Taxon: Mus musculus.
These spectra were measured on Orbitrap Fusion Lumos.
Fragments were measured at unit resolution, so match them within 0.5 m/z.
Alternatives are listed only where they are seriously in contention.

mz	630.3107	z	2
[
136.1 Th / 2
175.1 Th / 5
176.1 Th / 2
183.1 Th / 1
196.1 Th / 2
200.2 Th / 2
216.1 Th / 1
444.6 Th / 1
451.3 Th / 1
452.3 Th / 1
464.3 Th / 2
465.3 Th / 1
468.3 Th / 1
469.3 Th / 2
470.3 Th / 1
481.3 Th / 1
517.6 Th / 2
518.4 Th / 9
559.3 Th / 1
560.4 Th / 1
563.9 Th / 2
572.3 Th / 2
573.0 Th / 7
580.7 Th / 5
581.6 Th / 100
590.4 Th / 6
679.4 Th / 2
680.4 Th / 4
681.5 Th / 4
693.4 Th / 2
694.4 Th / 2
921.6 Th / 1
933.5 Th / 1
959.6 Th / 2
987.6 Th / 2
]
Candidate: QPEPKLS(ph)GAPR
Reliability: highly likely, 95%
Runners-up: nothing close
Monoisotopic mass: 1258.6071 Da
Precursor mass error: -0.2 ppm
Matched intensity: 62%
Backbone bonds with an ion: 2 of 10
Source protein: Kelch-like ECH-associated protein 1 (Keap1, Q9Z2X8)
Position in protein: 2-12
Organism: Mus musculus
Measured neutral mass: 1258.607 Da
Assigned peaks:
parent-H3PO4++ 581.6
y1 175.1
y6 680.4
b10-H3PO4 987.6
y5-H3PO4 469.3